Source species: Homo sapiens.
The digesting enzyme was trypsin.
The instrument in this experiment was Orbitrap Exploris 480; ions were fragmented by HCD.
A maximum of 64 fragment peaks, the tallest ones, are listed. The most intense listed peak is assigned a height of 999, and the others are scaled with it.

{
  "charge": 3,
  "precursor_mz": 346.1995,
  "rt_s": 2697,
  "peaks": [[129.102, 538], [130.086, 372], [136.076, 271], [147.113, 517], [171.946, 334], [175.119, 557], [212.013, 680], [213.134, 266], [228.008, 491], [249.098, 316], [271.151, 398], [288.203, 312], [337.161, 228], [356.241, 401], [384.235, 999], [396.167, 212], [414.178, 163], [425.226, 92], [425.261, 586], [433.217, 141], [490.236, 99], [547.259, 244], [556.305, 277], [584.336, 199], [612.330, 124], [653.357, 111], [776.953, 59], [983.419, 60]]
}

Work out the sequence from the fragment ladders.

For precursor m/z 346.1995 and charge 3+: neutral mass 1035.577 Da.

y series | from C-terminus | start H2O + H+ (19.018):
y1 175.119: +156.101 = R
y2 288.203: +113.084 = L/I
y3 425.261: +137.058 = H
y4 556.305: +131.044 = M
y5 653.357: +97.052 = P
From the last y ion to the whole peptide (MH+): 383.23 = residues not identified by this step

The b series goes from the N-terminus, and its starting value is a proton (1.007):
b2 271.151: +270.144 = perhaps N + R (order unknown)
b3 384.235: +113.084 = L/I
b5 612.330: +228.095 = perhaps D + L/I, or E + V, or M + P, or N + N (order unknown)
Step from the last b ion to MH+ less water: 406.24 = residues not identified by this step

What the steps support is [gap 270.144]LPMHLR; they leave the rest open. L stands for leucine or isoleucine, which have the same mass.

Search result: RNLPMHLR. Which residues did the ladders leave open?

- RN: calculated 270.144, observed 270.144
Total: 1035.576 Da calculated, 1035.577 Da from the precursor.

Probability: 99%
Assignments:
m/z 175.12: y1
m/z 288.20: y2
m/z 425.26: y3
m/z 213.13: y3++
m/z 556.31: y4
m/z 653.36: y5
m/z 271.15: b2
m/z 384.24: b3
m/z 612.33: b5
m/z 356.24: a3
m/z 584.34: a5